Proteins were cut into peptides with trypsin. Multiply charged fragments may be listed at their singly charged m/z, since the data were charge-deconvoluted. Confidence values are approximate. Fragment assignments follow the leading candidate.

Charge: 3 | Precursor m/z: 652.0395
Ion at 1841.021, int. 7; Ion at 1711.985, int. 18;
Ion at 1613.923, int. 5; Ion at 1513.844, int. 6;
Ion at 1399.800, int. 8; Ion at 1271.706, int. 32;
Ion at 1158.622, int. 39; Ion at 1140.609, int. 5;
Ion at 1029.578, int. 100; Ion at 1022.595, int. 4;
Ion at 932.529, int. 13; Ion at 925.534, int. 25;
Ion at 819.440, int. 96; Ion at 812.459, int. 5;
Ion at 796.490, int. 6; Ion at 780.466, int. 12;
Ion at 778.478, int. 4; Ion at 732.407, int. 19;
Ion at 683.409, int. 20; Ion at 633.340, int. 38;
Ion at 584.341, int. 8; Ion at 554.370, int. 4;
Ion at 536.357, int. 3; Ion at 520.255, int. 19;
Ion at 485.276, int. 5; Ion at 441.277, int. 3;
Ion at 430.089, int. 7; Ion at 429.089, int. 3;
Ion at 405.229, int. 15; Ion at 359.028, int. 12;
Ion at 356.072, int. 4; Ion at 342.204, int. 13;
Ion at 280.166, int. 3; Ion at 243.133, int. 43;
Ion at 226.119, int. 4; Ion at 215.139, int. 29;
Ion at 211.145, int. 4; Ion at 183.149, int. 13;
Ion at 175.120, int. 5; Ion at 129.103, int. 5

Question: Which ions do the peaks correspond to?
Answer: y9+ 1029.578; y7+ 819.440; b2+ 243.133; y10+ 1158.622; y5+ 633.340; y11+ 1271.706; a2+ 215.139; b8+ 925.534; b6+ 683.409; y4+ 520.255; y6+ 732.407; y15+ 1711.985; y3+ 405.229; b3+ 342.204; y8+ 932.529; int PI-CO 183.149; y12+ 1399.800; y16+ 1841.021; y13+ 1513.844; b7+ 796.490; y1+ 175.120; int NKLE 485.276; y10-H2O+ 1140.609; b7-H2O+ 778.478; int PI 211.145; b9+ 1022.595

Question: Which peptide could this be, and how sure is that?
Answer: IEVVNKLEPISVLDMVR
Chance of being right: 99%

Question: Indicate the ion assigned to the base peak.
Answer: m/z 1029.578 is labelled y9+, which refers to the last 9 residues (PISVLDMVR), charge 1+.

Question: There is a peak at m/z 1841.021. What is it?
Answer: The peak at m/z 1841.021 is assigned to y16+, which represents the last 16 residues (EVVNKLEPISVLDMVR), charge 1+.

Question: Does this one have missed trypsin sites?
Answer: Number missed: 1, directly after K6.

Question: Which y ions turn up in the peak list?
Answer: y1, y3, y4, y5, y6, y7, y8, y9, y10, y11, y12, y13, y15 and y16.